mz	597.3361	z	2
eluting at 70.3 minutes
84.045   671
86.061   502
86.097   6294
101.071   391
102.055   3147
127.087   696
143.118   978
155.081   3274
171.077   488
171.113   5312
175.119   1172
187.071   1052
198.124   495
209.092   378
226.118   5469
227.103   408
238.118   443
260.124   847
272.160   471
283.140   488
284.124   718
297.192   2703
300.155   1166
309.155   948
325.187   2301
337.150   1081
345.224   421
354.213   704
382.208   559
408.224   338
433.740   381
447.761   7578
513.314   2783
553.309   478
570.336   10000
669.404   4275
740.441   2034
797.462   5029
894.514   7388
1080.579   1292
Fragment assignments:
  175.119 y1
  345.224 y3
  513.314 y5
  570.336 y6
  669.404 y7
  740.441 y8
  797.462 y9
  894.514 y10
  447.761 y10++
  1080.579 y12
  171.113 b2
  300.155 b3
  553.309 y6-NH3
  143.118 a2
  272.160 a3
  127.087 internal-PG-CO
  155.081 internal-PG
  187.071 internal-GQ(deam)
  226.118 internal-PGA
  227.103 internal-Q(deam)P
  283.140 internal-GPAG
  284.124 internal-GQ(deam)P
  325.187 internal-PGAV
  382.208 internal-PGAVG
  86.097 imm L/I
Proposed sequence: IGQ(deam)PGAVGPAGIR
Probability correct: 99%
Modifications: deamidation on Q3; Monoisotopic mass: 1192.6564 Da; Mass error: +1.0 ppm; Explained intensity: 84%; Cleavages seen: 10 of 12; From protein: Collagen alpha-2(I) chain (COL1A2, P02465)

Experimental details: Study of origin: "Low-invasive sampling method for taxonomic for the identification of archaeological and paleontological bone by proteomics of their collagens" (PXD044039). Sample details: material: bone. The proteins had been digested by trypsin. For these measurements the instrument was Q Exactive Plus.